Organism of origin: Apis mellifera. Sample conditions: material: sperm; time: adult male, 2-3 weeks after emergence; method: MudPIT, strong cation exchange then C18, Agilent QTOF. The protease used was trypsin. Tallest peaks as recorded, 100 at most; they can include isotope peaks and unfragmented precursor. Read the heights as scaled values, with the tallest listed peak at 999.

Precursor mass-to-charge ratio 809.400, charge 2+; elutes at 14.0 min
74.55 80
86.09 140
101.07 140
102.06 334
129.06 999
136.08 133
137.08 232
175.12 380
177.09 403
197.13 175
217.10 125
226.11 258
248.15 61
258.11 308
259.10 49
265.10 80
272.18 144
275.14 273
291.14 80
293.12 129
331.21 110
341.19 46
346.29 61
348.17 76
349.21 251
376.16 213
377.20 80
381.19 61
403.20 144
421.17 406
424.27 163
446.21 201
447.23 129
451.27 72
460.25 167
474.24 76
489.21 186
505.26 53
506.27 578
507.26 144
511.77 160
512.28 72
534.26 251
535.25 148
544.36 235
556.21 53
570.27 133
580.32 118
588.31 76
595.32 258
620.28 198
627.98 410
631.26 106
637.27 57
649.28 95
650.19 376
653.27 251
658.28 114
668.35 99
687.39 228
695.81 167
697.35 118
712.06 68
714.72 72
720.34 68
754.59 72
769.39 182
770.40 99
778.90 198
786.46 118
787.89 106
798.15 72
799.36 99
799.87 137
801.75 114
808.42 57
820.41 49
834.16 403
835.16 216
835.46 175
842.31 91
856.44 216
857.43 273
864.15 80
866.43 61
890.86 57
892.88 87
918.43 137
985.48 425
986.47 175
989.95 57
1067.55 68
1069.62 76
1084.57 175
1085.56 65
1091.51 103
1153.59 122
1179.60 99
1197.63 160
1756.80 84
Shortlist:
1) GAEYIVESTGVYTTK (99%)
Molecular formula: C72H112N16O26; Calculated monoisotopic mass: 1616.7934 Da; Explained intensity: 29%; Bond coverage: 11 of 14; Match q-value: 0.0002; Protein match: Glyceraldehyde-3-phosphate dehydrogenase (410122, A0A088AHC8); Location: 88-102; Taxon: Apis mellifera; Measured neutral mass: 1616.785 Da; Peptide ends: one end was not made by the enzyme
Explained peaks:
m/z 248.15: y2
m/z 349.21: y3
m/z 512.28: y4
m/z 668.35: y6
m/z 769.39: y7
m/z 856.44: y8
m/z 985.48: y9
m/z 1084.57: y10
m/z 1197.63: y11
m/z 129.06: b2
m/z 258.11: b3
m/z 421.17: b4
m/z 534.26: b5
m/z 331.21: y3-18
m/z 1067.55: y10-17
m/z 1179.60: y11-18
m/z 505.26: internal-EYIV
m/z 86.09: imm. L/I
m/z 102.06: imm. E
m/z 136.08: imm. Y
m/z 770.40: y7 13C
m/z 986.47: y9 13C